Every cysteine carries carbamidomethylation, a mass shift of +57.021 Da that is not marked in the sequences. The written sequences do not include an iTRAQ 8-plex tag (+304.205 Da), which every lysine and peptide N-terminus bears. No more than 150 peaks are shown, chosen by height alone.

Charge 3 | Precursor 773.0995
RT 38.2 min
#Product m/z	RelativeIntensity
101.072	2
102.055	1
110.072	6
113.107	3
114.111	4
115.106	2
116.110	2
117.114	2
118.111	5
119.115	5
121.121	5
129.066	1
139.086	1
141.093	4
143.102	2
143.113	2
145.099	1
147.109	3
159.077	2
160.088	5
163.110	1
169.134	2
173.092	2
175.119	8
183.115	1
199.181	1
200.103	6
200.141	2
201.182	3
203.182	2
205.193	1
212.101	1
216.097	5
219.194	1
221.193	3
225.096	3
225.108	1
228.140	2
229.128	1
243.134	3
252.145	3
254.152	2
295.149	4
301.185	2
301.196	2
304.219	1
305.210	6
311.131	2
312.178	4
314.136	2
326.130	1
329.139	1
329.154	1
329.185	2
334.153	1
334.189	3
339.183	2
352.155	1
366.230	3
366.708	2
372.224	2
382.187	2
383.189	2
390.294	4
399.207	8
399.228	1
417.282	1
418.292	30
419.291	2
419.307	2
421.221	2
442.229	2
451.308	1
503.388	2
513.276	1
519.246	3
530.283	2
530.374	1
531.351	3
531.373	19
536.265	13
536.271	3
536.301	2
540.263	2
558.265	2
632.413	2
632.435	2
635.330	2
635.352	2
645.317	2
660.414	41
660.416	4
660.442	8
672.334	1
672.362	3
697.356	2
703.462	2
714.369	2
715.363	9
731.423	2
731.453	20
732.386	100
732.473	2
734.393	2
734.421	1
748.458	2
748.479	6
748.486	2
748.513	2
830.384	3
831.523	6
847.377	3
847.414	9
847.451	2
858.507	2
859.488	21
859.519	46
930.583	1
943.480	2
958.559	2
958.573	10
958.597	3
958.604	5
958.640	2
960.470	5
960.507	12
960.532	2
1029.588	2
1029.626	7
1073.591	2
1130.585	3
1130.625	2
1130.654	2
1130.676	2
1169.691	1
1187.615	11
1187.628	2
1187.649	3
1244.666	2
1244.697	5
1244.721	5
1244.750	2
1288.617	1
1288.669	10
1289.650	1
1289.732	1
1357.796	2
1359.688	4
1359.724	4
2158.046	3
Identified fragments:
175.119: y1
312.178: y2
399.207: y3
536.271: y4
635.330: y5
732.386: y6
847.414: y7
960.507: y8
1073.591: y9
1130.625: y10
1187.628: y11
1288.669: y12
1359.724: y13
418.292: b1
531.373: b2
660.416: b3
731.453: b4
859.519: b5
958.597: b6
1029.626: b7
1130.654: b8
1244.721: b10
1357.796: b11
295.149: y2-NH3
382.187: y3-NH3
519.246: y4-NH3
714.369: y6-H2O
715.363: y6-NH3
830.384: y7-NH3
943.480: y8-NH3
1169.691: b9-H2O
390.294: a1
503.388: a2
632.435: a3
703.462: a4
831.523: a5
159.077: int. TG
173.092: int. AT
200.103: int. AQ
216.097: int. TGG
225.096: int. HS
243.134: int. LE
334.189: int. PVH
421.221: int. PVHS
442.229: int. LEAQ
101.072: Q immonium
102.055: E immonium
110.072: H immonium
305.210: whole tag
113.107: tag reporter
114.111: tag reporter
115.106: tag reporter
116.110: tag reporter
117.114: tag reporter
118.111: tag reporter
119.115: tag reporter
121.121: tag reporter
419.291: b1 iso1
First choice: LLEAQVATGGIIDPVHSHR
Match probability: 0.99
Mods: only the fixed ones
Chemical formula: C95[13C]7H169N30[15N]O30
Monoisotopic mass: 2316.2857 Da
Error: -3.9 ppm
Matched intensity: 59%
Backbone bonds with an ion: 18 of 18
Organism: Mus musculus
Precursor neutral mass: 2316.277 Da

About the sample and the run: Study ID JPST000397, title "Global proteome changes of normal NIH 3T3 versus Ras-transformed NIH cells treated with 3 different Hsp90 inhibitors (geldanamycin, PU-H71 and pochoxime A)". The sample analysed here came from Mus musculus. Experimental condition: material: cultured fibroblast cells; time: 24 h treatment; medium: DMEM with 10% fetal bovine serum; mixed in run: normal NIH-3T3 and Ras-transformed NIH-3T3 cells treated with vehicle (DMSO), geldanamycin, PU-H71 or pochoxime A. Digestion: trypsin. Mass spectrometer used: TripleTOF 5600.